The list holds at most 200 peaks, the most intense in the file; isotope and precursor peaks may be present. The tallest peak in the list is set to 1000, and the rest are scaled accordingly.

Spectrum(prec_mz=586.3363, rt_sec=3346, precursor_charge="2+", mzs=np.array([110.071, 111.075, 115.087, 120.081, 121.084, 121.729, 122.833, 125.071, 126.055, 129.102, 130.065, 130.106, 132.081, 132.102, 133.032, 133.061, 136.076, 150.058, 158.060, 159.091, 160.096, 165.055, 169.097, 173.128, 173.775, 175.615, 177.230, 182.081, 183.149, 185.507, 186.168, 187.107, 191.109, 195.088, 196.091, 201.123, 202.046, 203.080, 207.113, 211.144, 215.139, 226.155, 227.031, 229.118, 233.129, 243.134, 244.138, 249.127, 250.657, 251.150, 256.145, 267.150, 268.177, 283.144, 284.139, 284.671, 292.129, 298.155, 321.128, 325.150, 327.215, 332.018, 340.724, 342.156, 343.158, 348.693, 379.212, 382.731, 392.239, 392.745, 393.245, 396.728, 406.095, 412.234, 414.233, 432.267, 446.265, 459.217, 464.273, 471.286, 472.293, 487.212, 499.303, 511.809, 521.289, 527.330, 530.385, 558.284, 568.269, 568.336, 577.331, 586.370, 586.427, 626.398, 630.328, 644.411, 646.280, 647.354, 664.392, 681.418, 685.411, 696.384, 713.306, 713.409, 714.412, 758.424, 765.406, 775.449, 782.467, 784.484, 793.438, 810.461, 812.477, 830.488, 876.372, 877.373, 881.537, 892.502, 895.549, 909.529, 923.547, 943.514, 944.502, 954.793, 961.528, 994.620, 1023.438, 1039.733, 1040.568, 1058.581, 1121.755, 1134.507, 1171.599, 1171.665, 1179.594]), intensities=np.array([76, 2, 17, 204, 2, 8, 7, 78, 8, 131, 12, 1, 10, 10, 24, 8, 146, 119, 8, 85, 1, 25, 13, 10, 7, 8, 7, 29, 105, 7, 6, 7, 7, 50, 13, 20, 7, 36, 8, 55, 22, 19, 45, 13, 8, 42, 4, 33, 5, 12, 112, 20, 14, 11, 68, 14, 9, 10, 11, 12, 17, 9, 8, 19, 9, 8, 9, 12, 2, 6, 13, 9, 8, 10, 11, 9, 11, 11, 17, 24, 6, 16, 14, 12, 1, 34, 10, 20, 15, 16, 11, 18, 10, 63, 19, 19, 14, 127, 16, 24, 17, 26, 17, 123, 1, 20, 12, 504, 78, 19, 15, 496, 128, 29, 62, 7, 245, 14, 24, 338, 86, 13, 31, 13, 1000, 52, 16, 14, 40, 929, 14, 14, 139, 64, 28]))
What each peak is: 150.058 (y1), 249.127 (y2), 647.354 (y5), 775.449 (y6), 961.528 (y7), 1058.581 (y8), 211.144 (b2), 681.418 (b5), 923.547 (b7), 511.809 (b8(2+)), 630.328 (y5-NH3), 758.424 (y6-NH3), 943.514 (y7-H2O), 944.502 (y7-NH3), 1040.568 (y8-H2O), 379.212 (b3-H2O), 664.392 (b5-NH3), 183.149 (a2), 895.549 (a7), 577.331 (precursor-H2O(2+)), 1171.665 (precursor), 201.123 (internal-EV-CO), 215.139 (internal-IE-CO), 229.118 (internal-EV), 243.134 (internal-IE), 256.145 (internal-PW-CO), 284.139 (internal-PW), 412.234 (internal-PWK), 471.286 (internal-WKR), 527.330 (internal-KRIE), 568.336 (internal-PWKR), 810.461 (internal-PWKRIE), 159.091 (immonium W), 160.096 (immonium W iso1), 244.138 (internal-IE iso1), 472.293 (internal-WKR iso1)
Interpretation: LPWKRIEVM
Confidence: very likely
Alternative assignments: LPWKREIVM [long shot]
The order of two neighbouring residues is in doubt.
Modifications: none | Calculated monoisotopic mass: 1170.6583 Da | Bonds covered: 7 of 8 | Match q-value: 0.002 | Protein match: Alpha-mannosidase 2C1 (MAN2C1, Q9NTJ4) | Location: 630-638 | Precursor neutral mass: 1170.658 Da | Order not shown by the fragments: I6-E7

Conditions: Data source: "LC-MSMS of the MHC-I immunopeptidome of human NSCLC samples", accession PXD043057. Sample from Homo sapiens. Experimental condition: material: lung tumor tissue; clinical group: non-small cell lung carcinoma; extract: MHC class I immunoprecipitation (W6/32), eluted peptides. No protease digestion was performed before the peptides were measured. Instrument used: orbitrap.